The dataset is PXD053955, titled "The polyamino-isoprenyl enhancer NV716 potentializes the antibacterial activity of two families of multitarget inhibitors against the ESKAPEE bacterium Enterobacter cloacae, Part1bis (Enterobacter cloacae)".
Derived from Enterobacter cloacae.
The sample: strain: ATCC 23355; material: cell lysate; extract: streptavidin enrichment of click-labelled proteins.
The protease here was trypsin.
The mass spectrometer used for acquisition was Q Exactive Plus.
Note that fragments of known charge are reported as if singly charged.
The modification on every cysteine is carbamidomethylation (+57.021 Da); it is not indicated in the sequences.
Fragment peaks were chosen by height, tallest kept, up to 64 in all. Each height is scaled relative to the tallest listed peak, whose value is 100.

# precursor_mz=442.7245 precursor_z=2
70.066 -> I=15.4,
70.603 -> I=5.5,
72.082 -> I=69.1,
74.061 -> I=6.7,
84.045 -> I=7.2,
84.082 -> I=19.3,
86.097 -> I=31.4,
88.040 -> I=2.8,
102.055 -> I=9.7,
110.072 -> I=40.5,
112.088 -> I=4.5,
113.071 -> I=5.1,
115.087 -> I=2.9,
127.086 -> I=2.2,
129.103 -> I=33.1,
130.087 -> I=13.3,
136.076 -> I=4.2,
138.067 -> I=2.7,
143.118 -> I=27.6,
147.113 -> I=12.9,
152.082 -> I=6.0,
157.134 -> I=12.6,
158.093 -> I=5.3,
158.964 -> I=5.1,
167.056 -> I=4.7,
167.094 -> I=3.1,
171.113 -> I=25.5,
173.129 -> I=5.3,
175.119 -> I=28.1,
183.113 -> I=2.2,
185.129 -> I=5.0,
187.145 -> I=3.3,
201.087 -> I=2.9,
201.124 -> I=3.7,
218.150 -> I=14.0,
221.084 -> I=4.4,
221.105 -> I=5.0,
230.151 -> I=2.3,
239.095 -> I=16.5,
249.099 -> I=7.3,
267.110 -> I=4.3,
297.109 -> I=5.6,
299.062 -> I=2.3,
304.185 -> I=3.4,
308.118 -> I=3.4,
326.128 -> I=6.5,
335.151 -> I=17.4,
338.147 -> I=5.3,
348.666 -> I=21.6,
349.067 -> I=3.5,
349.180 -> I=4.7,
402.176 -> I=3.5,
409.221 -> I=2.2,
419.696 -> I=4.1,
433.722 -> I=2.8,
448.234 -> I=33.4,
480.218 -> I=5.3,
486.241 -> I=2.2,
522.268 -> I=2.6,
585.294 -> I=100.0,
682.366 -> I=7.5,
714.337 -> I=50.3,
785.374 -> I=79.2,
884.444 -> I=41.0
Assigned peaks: y1 +R at 175.12; y2 +C at 335.15; y3 +L at 448.23; y4 +H at 585.29; y5 +E at 714.34; y6 +A at 785.37; b2 +VA at 171.11; y1-NH3 at 158.09; y5-H2O^2 at 348.67; a2 at 143.12; precursor-H2O^2 at 433.72; precursor at 884.44; int(AE) at 201.09; int(EH-H2O) at 249.10; int(EH) at 267.11; int(AEH) at 338.15; immonium V at 72.08; immonium E-H2O at 84.05; immonium L/I at 86.10; immonium E at 102.06; immonium H at 110.07; immonium R-NH3 at 112.09
Peptide: VAEHLCR 0.99
Modifications: only the fixed ones
Mass error: +1.2 ppm
Matched intensity: 69%
Bond coverage: 6 of 6
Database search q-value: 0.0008